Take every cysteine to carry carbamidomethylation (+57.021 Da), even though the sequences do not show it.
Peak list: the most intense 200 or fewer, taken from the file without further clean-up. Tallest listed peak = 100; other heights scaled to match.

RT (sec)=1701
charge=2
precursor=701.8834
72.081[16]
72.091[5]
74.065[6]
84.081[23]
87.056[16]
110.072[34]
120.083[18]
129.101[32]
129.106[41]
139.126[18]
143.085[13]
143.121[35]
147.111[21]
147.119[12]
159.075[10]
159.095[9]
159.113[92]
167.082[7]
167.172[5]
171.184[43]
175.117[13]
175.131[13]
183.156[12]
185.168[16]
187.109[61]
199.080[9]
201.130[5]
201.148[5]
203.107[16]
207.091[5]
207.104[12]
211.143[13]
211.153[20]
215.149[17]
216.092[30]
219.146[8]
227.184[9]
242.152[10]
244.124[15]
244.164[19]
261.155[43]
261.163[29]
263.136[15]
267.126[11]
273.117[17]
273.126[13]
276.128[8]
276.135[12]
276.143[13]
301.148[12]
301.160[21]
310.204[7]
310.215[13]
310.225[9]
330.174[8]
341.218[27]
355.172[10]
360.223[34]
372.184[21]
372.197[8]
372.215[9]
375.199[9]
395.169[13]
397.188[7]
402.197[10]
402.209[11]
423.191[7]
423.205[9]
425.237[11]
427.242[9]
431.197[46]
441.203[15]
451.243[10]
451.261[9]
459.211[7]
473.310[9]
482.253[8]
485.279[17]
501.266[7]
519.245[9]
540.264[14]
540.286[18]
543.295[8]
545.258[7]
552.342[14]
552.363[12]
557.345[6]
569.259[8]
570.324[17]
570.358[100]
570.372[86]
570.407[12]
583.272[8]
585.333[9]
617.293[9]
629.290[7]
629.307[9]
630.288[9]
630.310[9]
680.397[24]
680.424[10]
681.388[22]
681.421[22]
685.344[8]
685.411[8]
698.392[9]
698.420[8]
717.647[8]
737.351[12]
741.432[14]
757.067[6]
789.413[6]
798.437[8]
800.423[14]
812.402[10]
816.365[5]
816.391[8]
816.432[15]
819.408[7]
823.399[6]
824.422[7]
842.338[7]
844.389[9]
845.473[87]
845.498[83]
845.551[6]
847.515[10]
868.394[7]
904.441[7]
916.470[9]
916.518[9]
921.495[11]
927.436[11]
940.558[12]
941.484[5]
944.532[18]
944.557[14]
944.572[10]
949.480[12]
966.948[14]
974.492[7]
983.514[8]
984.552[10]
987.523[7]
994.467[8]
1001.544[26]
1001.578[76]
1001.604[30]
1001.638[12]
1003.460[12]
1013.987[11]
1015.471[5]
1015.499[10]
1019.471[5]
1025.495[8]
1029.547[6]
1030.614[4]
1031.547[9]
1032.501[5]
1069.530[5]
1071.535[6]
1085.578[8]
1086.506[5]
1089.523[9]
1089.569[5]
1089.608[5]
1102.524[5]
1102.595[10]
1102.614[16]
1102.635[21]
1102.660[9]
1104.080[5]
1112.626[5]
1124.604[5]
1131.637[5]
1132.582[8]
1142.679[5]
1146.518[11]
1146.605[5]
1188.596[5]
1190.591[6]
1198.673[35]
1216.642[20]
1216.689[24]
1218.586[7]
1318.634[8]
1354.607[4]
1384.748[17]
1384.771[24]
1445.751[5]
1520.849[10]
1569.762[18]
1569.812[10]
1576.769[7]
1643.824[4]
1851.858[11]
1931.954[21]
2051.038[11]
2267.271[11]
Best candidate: SVNTGVFQPLVNK (99%)
Mods: none | Chemical formula: C63H103N17O19 | Calculated mass: 1401.7616 Da | Intensity explained: 30% | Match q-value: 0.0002 | Protein match: Peptidase S8 and S53, subtilisin, kexin, sedolisin (SGL43_05262, A0ABM9H3L1) | Location: 906-918 | Species: Streptomyces globisporus | Neutral mass: 1401.752 Da | Stretches of unproven order: S1-V2
Fragment annotation: 570.358 = y5; 159.113 = a2; 845.498 = y7; 1001.578 = y9; 187.109 = b2; 261.155 = y2; 1198.673 = y11-H2O; 360.223 = y3; 129.101 = y1-H2O; 1216.689 = y11; 84.081 = imm K-NH3; 681.388 = y6-NH3; 147.111 = y1; 1102.635 = y10; 540.286 = b6-H2O; 120.083 = imm F; 273.117 = internal NTG; 72.081 = imm V; 87.056 = imm N; 244.124 = y2-NH3; 441.203 = b5-H2O; 944.557 = y8; 301.148 = b3; 402.197 = b4; 984.552 = y9-NH3; 473.310 = y4; 375.199 = internal VFQ; 816.391 = b8-NH3; 543.295 = y10-NH3++; 698.420 = y6; 1085.578 = y10-NH3; 459.211 = b5; 1124.604 = b11-H2O

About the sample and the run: The sample was taken from Streptomyces globisporus. Experimental condition: material: mycelium; setting: rhizosphere isolate of wild medicinal plants; medium: ISP-4 broth; time: 3 days growth; extract: intracellular proteins, tryptic digest. The enzyme used for digestion was trypsin. MS instrument: TripleTOF 5600.